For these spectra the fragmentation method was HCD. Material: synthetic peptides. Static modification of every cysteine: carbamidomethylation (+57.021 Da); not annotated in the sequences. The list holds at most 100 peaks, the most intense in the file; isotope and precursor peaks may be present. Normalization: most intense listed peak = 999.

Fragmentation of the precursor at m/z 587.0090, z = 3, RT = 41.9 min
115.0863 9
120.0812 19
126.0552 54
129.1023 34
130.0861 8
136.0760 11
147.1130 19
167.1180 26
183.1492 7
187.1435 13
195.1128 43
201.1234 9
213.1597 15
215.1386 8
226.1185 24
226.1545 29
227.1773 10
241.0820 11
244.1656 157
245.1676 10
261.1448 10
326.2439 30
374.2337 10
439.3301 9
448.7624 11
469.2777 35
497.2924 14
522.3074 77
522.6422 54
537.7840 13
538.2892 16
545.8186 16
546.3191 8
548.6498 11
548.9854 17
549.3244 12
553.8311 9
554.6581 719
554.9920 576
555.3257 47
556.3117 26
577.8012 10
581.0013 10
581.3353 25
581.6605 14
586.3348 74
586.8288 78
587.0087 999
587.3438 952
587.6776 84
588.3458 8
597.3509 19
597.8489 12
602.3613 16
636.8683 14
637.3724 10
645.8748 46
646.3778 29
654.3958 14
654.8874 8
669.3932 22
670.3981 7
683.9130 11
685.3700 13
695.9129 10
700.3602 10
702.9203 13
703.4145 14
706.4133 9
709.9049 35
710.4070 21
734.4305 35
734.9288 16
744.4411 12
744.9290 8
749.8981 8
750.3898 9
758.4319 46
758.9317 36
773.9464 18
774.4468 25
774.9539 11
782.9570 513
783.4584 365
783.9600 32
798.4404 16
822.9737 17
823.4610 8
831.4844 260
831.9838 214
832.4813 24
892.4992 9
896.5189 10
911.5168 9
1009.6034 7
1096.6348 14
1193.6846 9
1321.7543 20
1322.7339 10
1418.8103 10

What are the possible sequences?
* PPPTVRSILELSPQPK - 99%

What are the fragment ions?
129.1023 y1-H2O | 130.0861 y1-NH3 | 147.1130 y1 | 167.1180 a2 | 195.1128 b2 | 201.1234 int TV | 226.1185 int PQ | 226.1545 y2-H2O | 227.1773 int IL | 244.1656 y2 | 245.1676 y2 isotope | 469.2777 y4 | 522.3074 y14 3+ | 522.6422 y14 3+ isotope | 545.8186 b10 2+ | 546.3191 b10 2+ isotope | 554.6581 y15 3+ | 554.9920 y15 3+ isotope | 555.3257 y15 3+ 2nd isotope | 556.3117 y5 | 581.0013 prec-H2O 3+ | 581.3353 prec-NH3 3+ | 587.0087 prec 3+ | 587.3438 prec 3+ isotope | 587.6776 prec 3+ 2nd isotope | 602.3613 b11 2+ | 636.8683 b12-H2O 2+ | 637.3724 b12-H2O 2+ isotope | 645.8748 b12 2+ | 646.3778 b12 2+ isotope | 654.3958 int PTVRSI | 669.3932 y6 | 670.3981 y6 isotope | 683.9130 y12 2+ | 734.4305 y13 2+ | 734.9288 y13 2+ isotope | 758.4319 b14 2+ | 758.9317 b14 2+ isotope | 773.9464 y14-H2O 2+ | 774.4468 y14-NH3 2+ | 774.9539 y14-NH3 2+ isotope | 782.9570 y14 2+ | 783.4584 y14 2+ isotope | 783.9600 y14 2+ 2nd isotope | 798.4404 y7 | 822.9737 y15-NH3 2+ | 831.4844 y15 2+ | 831.9838 y15 2+ isotope | 832.4813 y15 2+ 2nd isotope | 911.5168 y8